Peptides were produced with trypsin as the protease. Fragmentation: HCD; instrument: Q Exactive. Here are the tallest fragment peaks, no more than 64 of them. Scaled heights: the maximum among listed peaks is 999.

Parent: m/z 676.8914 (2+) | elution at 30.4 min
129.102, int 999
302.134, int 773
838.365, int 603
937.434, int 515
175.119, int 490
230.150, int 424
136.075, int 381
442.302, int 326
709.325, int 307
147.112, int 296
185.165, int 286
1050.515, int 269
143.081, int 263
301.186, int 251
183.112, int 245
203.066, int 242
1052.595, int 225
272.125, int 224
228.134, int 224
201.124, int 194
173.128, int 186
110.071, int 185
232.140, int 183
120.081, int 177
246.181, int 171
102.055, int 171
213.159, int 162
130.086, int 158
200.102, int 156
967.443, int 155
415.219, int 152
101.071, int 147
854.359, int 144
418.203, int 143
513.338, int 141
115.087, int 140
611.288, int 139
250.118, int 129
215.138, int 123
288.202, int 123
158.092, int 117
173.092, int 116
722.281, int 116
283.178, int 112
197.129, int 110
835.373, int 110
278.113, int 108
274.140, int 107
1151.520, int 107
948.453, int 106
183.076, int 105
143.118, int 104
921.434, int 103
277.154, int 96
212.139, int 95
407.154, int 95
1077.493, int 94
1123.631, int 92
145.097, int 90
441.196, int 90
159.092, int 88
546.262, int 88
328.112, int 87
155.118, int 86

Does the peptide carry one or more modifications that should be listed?
No modification to report.

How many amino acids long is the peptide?
13 residues in total.

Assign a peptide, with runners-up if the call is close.
TKAPDDLVAPVVK [near certain, 99%]

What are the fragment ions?
129.102 (y1-H2O), 130.086 (y1-NH3), 147.112 (y1), 212.139 (b2-H2O), 230.150 (b2), 246.181 (y2), 283.178 (b3-H2O), 301.186 (b3), 442.302 (y4), 513.338 (y5), 1052.595 (y10), 1123.631 (y11)
Likely interfering peptide: NYELLC[Carbamidomethyl]GDNTR (2+), giving 175.119 (y1), 278.113 (b2), 407.154 (b3), 722.281 (y6), 835.373 (y7), 948.453 (y8), 1077.493 (y9)